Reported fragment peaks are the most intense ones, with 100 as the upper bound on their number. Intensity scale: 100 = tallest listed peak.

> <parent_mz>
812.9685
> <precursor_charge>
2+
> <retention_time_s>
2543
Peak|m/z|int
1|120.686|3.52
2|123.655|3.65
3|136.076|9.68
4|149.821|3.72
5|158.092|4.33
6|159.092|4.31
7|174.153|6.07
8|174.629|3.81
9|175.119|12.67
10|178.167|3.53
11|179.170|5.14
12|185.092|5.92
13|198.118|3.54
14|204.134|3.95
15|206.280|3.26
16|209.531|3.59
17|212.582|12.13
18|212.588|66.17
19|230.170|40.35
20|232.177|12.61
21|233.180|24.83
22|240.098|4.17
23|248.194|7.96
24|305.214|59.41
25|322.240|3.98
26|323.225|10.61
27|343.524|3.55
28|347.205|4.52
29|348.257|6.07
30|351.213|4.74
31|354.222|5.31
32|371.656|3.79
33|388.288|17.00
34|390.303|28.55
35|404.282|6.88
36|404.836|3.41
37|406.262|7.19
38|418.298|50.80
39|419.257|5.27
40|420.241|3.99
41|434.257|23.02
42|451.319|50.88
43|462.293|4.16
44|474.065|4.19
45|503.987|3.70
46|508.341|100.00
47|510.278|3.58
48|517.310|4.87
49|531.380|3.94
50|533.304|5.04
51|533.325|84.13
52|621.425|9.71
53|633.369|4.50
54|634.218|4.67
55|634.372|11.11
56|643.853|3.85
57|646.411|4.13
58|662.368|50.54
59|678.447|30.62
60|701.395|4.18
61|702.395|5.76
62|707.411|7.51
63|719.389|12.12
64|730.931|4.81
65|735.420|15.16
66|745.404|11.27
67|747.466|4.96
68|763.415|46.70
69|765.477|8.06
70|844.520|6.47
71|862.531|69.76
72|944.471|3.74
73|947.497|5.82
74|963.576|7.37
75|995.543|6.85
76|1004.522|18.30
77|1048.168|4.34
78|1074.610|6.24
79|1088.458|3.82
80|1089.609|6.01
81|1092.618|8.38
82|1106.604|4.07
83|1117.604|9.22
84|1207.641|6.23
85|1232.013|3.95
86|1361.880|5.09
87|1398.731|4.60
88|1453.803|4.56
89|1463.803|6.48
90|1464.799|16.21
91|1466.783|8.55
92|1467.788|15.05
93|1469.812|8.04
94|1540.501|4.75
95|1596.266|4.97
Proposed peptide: (+304.21)-LDETPSGIGK(+304.21) (confidence 90%)
Modified residues: a TMTpro tag on the N-terminus and a TMTpro tag on K10
Precursor error: -6.4 ppm
Share of listed intensity explained: 57%
Species: Rattus norvegicus
Fragment annotation:
- 185.09: internal PS
- 305.21: cleaved tag
- 390.30: a1
- 418.30: b1
- 451.32: y1
- 508.34: y2
- 533.33: b2
- 621.43: y3
- 634.37: a3
- 662.37: b3
- 678.45: y4
- 735.42: a4
- 745.40: b4-18
- 747.47: y5-18
- 763.42: b4
- 765.48: y5
- 844.52: y6-18
- 862.53: y6
- 947.50: b6
- 963.58: y7
- 1004.52: b7
- 1074.61: y8-18
- 1089.61: a8
- 1092.62: y8
- 1117.60: b8
- 1207.64: y9

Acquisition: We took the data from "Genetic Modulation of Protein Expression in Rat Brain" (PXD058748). The sample is from Rattus norvegicus. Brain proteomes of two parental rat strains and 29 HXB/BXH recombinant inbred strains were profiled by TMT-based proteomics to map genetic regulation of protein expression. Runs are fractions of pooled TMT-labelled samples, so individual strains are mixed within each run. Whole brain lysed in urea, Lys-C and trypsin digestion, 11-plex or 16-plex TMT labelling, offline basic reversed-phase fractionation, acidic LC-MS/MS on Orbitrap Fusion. Conditions of this sample: material: whole brain. The digestion used trypsin. Acquired on Orbitrap Fusion with HCD.